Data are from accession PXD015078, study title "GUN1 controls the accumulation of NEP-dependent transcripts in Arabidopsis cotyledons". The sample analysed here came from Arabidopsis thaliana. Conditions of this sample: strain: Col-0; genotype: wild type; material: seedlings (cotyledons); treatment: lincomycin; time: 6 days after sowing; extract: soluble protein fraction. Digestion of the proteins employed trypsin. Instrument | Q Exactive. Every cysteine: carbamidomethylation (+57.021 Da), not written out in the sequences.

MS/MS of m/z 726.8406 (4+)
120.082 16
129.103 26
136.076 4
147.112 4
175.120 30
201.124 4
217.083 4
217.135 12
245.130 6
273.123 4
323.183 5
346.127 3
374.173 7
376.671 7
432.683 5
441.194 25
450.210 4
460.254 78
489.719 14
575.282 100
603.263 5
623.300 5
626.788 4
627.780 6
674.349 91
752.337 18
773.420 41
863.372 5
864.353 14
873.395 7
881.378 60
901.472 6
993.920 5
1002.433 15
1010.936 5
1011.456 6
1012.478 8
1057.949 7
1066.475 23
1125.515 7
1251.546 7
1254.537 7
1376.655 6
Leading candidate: KGHGENEEPFEFKTDEEQVVDGLDR
Posterior probability: 99%
Competing matches: nothing close
PTMs: none | Elemental formula: C124H186N34O47 | Theoretical neutral mass: 2903.3210 Da | Intensity explained: 90% | Precursor neutral mass: 2903.333 Da | Residues the ladder does not order: K1-H3, G4-N6, F12-D15, L23-D24
Matched peaks: {"imm F": 120.082, "y1": 175.120, "int(TD)": 217.083, "int(PF-CO)": 217.135, "int(PF)": 245.130, "y2-NH3": 273.123, "b3": 323.183, "int(TDE)": 346.127, "int(EPF)": 374.173, "b7^2+": 376.671, "b8-NH3^2+": 432.683, "b8^2+": 441.194, "y4": 460.254, "b9^2+": 489.719, "y5": 575.282, "b6": 623.300, "b11^2+": 627.780, "y6": 674.349, "b7": 752.337, "y7": 773.420, "b8-H2O": 863.372, "b8-NH3": 864.353, "b15^2+": 873.395, "b8": 881.378, "y8": 901.472, "b17-NH3^2+": 993.920, "b17^2+": 1002.433, "y17^2+": 1012.478, "b18-NH3^2+": 1057.949, "b18^2+": 1066.475, "b10": 1125.515, "b22^2+": 1251.546, "b11": 1254.537}